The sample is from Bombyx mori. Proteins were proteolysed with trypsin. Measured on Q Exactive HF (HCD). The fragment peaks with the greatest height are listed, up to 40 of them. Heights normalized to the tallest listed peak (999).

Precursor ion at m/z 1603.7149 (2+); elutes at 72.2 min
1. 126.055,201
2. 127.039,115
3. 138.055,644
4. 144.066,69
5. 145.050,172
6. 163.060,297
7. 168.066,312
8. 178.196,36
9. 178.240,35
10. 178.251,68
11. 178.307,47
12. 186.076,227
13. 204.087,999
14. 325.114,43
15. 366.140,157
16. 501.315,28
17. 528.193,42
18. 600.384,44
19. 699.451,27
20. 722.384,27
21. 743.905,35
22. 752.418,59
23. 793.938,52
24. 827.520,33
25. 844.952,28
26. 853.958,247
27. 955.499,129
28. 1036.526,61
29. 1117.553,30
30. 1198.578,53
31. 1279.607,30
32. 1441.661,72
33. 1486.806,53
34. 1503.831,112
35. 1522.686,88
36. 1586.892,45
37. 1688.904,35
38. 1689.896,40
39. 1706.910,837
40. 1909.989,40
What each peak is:
m/z 501.315: y4
m/z 600.384: y5
m/z 699.451: y6
m/z 827.520: y7
m/z 138.055: ox HexNAc fragment
m/z 144.066: ox HexNAc fragment
m/z 168.066: ox HexNAc-2H2O
m/z 186.076: ox HexNAc-H2O
m/z 204.087: ox HexNAc
m/z 366.140: ox HexHexNAc
m/z 528.193: ox Hex2HexNAc
m/z 752.418: Y0^2
m/z 853.958: Y1^2
m/z 955.499: Y2^2
m/z 1036.526: Y3^2
m/z 1117.553: Y4^2
m/z 1198.578: Y5^2
m/z 1503.831: Y0
m/z 1706.910: Y1
m/z 1909.989: Y2
Leading candidate: AN(HexNAc2Hex8)YTNLQVVTRPK
Match confidence: highly likely, 90%
PTMs: an N-glycan of composition HexNAc2Hex8 on N2 | Chemical formula: C130H216N22O70 | Monoisotopic mass: 3205.4019 Da